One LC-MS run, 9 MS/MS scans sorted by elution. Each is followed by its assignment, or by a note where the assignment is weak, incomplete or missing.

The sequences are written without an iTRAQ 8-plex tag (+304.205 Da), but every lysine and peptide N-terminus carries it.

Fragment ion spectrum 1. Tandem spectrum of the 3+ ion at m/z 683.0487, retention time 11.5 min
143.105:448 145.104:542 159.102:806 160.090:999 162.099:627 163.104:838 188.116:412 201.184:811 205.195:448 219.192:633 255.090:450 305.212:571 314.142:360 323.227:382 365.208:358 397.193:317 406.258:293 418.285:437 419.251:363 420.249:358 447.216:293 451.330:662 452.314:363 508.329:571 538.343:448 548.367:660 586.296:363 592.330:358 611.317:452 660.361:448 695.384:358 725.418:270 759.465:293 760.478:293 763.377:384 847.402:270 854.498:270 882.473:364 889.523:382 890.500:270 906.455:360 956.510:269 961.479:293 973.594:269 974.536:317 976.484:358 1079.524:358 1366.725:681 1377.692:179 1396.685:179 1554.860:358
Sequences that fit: no confident match

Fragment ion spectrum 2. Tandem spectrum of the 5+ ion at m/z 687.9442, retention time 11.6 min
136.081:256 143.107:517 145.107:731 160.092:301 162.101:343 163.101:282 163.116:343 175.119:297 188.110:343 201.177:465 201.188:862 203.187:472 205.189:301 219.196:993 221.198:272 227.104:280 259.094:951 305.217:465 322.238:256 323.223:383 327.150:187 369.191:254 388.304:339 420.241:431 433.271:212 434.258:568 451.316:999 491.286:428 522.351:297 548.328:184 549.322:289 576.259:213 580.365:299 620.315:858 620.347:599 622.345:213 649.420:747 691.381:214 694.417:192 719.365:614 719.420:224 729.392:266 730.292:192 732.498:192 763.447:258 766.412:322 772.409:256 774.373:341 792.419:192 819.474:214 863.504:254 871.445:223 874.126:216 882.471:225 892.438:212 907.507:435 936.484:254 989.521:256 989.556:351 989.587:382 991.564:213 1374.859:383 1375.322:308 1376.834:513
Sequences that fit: unassigned

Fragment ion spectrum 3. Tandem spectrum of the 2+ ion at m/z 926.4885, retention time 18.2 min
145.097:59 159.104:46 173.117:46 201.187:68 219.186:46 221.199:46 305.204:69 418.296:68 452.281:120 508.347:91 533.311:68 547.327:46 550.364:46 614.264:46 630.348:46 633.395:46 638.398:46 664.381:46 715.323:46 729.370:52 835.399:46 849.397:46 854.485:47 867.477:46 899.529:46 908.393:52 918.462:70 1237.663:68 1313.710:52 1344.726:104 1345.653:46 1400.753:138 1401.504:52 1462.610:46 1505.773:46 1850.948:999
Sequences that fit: no reliable match

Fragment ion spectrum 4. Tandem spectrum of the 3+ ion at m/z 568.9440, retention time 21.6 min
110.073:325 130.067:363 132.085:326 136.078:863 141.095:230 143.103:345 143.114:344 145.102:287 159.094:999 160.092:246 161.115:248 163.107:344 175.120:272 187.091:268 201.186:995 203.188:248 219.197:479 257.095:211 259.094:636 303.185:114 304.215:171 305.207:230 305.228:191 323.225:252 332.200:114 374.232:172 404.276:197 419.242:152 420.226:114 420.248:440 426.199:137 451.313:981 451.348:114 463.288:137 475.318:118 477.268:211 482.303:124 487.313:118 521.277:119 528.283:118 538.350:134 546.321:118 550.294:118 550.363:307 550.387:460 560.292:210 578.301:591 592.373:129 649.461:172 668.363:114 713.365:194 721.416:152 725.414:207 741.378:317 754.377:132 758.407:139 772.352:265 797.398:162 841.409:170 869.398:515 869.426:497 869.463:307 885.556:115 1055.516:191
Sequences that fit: not identified

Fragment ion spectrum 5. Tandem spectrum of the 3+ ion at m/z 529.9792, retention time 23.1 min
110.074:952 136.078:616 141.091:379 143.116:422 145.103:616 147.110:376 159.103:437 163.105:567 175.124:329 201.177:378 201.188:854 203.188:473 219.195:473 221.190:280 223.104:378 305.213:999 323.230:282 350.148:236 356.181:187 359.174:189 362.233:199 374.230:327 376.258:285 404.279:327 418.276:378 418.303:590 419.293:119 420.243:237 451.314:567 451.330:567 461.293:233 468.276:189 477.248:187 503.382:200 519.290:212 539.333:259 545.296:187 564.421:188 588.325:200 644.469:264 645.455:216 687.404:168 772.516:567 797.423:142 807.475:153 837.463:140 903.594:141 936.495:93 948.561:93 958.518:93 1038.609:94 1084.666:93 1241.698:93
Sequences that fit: not identified

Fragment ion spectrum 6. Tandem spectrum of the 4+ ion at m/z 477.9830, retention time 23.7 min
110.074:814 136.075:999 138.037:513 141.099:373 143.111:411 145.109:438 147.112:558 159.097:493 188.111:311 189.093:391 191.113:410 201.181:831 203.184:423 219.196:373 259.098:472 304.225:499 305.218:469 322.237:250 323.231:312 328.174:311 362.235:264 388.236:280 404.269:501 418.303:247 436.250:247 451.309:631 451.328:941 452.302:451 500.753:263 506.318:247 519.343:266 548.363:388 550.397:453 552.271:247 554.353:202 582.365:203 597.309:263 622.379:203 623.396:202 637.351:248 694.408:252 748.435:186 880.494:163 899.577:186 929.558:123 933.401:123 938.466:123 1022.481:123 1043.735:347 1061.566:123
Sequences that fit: none found

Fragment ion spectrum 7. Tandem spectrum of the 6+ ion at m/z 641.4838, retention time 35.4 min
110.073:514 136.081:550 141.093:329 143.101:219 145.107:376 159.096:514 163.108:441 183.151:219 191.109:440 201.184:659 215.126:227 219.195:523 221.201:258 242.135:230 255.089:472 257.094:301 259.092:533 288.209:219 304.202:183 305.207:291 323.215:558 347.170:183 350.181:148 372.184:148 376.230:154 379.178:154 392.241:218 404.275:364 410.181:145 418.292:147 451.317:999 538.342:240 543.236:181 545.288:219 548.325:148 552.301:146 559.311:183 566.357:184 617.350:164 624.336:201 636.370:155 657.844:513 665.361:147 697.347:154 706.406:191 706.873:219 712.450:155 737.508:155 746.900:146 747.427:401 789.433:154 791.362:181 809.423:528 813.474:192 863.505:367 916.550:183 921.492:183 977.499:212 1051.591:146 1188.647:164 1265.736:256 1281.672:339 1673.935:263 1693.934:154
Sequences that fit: no peptide assigned

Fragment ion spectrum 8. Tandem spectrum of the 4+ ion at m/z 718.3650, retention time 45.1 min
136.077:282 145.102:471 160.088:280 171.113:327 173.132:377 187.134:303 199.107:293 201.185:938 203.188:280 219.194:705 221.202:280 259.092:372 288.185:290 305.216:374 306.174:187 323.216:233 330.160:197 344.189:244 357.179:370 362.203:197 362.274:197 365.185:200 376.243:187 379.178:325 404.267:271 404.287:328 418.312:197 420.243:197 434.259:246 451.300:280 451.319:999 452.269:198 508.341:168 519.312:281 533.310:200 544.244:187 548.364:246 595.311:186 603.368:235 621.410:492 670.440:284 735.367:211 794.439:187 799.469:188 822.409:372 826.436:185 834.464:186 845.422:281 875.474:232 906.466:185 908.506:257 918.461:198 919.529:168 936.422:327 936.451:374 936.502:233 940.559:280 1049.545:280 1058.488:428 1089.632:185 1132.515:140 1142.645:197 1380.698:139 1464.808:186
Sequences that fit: no reliable match

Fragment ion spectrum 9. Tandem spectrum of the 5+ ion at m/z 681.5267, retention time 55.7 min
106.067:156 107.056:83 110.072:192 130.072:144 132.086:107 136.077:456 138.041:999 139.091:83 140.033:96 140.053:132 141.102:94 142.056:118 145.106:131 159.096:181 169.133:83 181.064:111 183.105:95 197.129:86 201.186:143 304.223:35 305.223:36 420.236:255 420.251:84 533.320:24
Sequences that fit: not identified

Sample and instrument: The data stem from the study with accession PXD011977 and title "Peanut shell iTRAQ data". The material is from Arachis hypogaea. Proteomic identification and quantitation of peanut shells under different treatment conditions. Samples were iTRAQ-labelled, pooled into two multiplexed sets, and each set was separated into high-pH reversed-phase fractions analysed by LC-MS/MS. Sample details: run type: fraction series; material: shell; extract: high-pH reversed-phase peptide fraction; itraq channels: mixed treatment conditions. Cleaved with trypsin. Mass spectrometer: TripleTOF 5600.